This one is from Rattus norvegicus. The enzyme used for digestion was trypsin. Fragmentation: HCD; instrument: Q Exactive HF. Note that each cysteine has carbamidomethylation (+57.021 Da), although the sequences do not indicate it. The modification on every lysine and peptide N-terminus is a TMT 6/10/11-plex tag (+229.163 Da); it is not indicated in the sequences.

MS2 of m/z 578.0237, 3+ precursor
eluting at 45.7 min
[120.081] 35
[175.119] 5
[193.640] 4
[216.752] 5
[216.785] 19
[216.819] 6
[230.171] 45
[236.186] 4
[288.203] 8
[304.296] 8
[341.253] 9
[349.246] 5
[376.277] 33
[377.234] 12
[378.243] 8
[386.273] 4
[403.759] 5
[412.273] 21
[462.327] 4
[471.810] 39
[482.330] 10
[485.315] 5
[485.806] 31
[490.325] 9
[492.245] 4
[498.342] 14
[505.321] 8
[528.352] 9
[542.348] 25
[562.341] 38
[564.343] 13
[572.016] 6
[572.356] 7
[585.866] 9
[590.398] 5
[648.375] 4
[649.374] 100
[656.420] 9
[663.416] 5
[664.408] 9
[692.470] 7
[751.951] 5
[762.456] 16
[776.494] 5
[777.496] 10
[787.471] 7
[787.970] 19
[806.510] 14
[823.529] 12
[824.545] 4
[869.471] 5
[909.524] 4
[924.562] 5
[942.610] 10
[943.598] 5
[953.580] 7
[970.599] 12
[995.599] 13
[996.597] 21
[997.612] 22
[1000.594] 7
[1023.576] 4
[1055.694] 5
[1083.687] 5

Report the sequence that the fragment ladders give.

The neutral mass of the precursor (m/z 578.0237, 3+) is 1731.049 Da.

Starting from water plus a proton (19.018), the y series reads from the C-terminus:
y1 376.277: +357.259 = K(+229.16)
y2 505.321: +129.044 = E
y3 562.341: +57.020 = G
y4 649.374: +87.033 = S
y5 762.456: +113.082 = L/I
y6 909.524: +147.068 = F
y7 1023.576: +114.052 = N
Taking the last y ion from MH+ leaves 708.48 = a stretch that the mass alone does not identify

Reading from the N-terminal end, the b series starts at a proton (1.007):
b1 386.273: +385.266 = R with the terminal +229.16
b(n) 823.529: +437.256 = a stretch that the mass alone does not identify
b(n) 970.599: +147.070 = F
b(n) 1083.687: +113.088 = L/I

The complement of y 1023.576 lies 323.21 from b 386.273: a stretch that the mass alone does not identify

That gives R[gap 323.21]NFLSGEK; these steps do not settle the rest. L = Leu or Ile.

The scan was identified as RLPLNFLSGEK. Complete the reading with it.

- LPL: calculated 323.221, observed 323.21
Peptide mass: 1731.045 Da (calculated).

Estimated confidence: near certain
Fragment ions:
y1: 376.277
y2: 505.321
y3: 562.341
y4: 649.374
y5: 762.456
y6: 909.524
y7: 1023.576
b1: 386.273
b1^2: 193.640
b5: 823.529
b5^2: 412.273
b6: 970.599
b6^2: 485.806
b7: 1083.687
b7^2: 542.348
b8^2: 585.866
b2-NH3: 482.330
b4-NH3: 692.470
b5-NH3: 806.510
b5-NH3^2: 403.759
b6-NH3: 953.580
a6: 942.610
a7: 1055.694
p-H2O^3: 572.016
p-NH3^3: 572.356
imm. F: 120.081
tag ion: 230.171